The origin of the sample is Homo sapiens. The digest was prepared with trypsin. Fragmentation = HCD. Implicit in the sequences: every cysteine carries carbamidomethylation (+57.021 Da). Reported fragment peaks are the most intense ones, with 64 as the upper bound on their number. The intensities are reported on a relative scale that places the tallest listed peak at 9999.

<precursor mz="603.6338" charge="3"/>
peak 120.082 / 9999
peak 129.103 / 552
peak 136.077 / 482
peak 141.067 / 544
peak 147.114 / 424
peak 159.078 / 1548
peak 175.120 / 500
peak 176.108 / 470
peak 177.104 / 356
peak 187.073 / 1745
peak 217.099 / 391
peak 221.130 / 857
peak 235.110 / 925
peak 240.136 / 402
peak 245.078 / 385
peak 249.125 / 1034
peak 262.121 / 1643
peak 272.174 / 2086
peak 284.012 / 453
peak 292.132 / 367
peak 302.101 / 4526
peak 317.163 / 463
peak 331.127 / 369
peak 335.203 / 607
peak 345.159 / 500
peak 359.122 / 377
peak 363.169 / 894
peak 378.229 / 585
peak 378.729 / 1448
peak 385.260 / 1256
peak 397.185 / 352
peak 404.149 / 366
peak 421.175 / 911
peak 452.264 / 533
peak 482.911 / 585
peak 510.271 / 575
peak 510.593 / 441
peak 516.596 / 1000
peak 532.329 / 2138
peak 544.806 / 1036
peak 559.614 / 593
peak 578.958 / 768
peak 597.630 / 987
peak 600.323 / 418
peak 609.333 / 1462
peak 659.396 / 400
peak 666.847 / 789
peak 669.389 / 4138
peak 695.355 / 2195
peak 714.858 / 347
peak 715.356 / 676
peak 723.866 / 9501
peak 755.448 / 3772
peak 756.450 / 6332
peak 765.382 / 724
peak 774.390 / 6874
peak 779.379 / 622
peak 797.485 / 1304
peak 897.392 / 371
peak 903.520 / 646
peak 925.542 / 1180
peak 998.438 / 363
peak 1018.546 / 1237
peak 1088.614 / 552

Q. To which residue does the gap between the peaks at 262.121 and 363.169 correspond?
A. The peaks are 101.048 apart, matching threonine (T) with residue mass 101.048.

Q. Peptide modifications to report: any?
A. No modifications to list.

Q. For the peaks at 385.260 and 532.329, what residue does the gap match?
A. The peaks are 147.069 apart, matching phenylalanine (F) with residue mass 147.068.

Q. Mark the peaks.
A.
* 175.120 = y1 +R
* 272.174 = y2 +P
* 385.260 = y3 +L
* 532.329 = y4 +F
* 669.389 = y5 +H
* 797.485 = y6 +K
* 925.542 = y7 +Q
* 1088.614 = y8 +Y
* 544.806 = y8 2+
* 609.333 = y9 2+ +E
* 666.847 = y10 2+ +D
* 695.355 = y11 2+ +G
* 723.866 = y12 2+ +G
* 774.390 = y13 2+ +T
* 516.596 = y13 3+
* 262.121 = b3 +GGF
* 363.169 = b4 +T
* 600.323 = y9-H2O 2+
* 714.858 = y12-H2O 2+
* 715.356 = y12-NH3 2+
* 765.382 = y13-H2O 2+
* 345.159 = b4-H2O
* 597.630 = precursor-H2O 3+
* 141.067 = int TG-H2O
* 159.078 = int TG
* 221.130 = int FT-CO
* 245.078 = int DE
* 249.125 = int FT
* 292.132 = int YQ
* 302.101 = int GDE
* 331.127 = int TGGD
* 359.122 = int GGDE
* 421.175 = int EYQ
* 120.082 = imm(F)
* 136.077 = imm(Y)

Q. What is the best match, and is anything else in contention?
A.
1. GGFTGGDEYQKHFLPR, probability 99%